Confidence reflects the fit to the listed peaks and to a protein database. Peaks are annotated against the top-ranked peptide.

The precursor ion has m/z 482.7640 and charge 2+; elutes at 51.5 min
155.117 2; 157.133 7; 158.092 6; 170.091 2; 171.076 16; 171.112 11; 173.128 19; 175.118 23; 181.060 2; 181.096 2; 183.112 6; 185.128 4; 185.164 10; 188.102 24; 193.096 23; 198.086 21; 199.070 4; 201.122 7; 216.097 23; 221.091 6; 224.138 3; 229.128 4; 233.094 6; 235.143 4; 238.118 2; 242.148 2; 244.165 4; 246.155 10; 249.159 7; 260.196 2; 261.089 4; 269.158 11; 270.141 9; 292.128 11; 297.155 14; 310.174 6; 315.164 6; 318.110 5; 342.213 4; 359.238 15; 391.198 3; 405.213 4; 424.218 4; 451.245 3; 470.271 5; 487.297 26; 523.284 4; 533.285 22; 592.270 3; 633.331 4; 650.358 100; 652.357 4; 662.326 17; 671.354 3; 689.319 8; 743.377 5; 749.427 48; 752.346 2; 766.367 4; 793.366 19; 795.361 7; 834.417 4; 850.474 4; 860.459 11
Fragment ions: 175.118 = y1, 246.155 = y2, 359.238 = y3, 487.297 = y4, 650.358 = y5, 749.427 = y6, 850.474 = y7, 216.097 = b2, 315.164 = b3, 158.092 = y1-NH3, 229.128 = y2-NH3, 342.213 = y3-NH3, 470.271 = y4-NH3, 633.331 = y5-NH3, 198.086 = b2-H2O, 199.070 = b2-NH3, 297.155 = b3-H2O, 188.102 = a2, 157.133 = int LA-CO, 173.128 = int TV-CO, 183.112 = int TV-H2O, 185.128 = int LA, 201.122 = int TV, 242.148 = int QL, 292.128 = int YQ, 391.198 = int VYQ, 405.213 = int YQL
Candidates, best first:
1. NTVYQLAR (confident, 99%)
Precursor mass error: -0.3 ppm
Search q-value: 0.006
Precursor neutral mass: 963.513 Da
Order not fixed by the main ion series: none

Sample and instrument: Digest: trypsin. The instrument was Q Exactive, and the fragmentation method was HCD.